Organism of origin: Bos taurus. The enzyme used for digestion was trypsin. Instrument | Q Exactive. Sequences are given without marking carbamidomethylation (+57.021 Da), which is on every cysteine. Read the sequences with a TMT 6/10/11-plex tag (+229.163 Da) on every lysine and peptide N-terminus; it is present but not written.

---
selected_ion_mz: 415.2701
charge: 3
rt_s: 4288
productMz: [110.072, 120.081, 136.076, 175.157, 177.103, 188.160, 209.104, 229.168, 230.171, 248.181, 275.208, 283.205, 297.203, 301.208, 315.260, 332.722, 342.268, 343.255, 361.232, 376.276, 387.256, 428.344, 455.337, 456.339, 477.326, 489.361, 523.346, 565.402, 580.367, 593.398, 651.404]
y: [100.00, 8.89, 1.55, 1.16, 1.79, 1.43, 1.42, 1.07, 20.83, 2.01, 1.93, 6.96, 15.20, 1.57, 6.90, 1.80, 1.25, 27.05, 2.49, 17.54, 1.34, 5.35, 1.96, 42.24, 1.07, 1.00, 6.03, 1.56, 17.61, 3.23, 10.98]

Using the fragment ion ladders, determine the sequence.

The uncharged mass of the precursor at m/z 415.2701 (3+) is 1242.788 Da.

y ladder (C-terminus first), start = water + proton (19.018):
y1 376.276: +357.258 = K(+229.16)
y2 523.346: +147.070 = F
y3 580.367: +57.021 = G
y4 651.404: +71.037 = A
The gap from the last y ion to the whole peptide (MH+) is 592.39, which corresponds to a gap, left open

b series, read from the N-terminus, beginning at a proton (1.007):
b1 343.255: +342.248 = L/I with the terminal +229.16
b2 456.339: +113.084 = L/I
b3 593.398: +137.059 = H

The matching sequence is LLHAGFK, which has a calculated mass of 1242.785 Da. Telling L from I takes more than these masses.

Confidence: 99%
Marked peaks: 110.072 (Imm-H), 120.081 (Imm-F), 209.104 (internal HA), 230.171 (tag ion), 297.203 (b3 2+), 315.260 (a1), 332.722 (b4 2+), 343.255 (b1), 361.232 (b5 2+), 376.276 (y1), 428.344 (a2), 456.339 (b2), 523.346 (y2), 565.402 (a3), 580.367 (y3), 593.398 (b3), 651.404 (y4)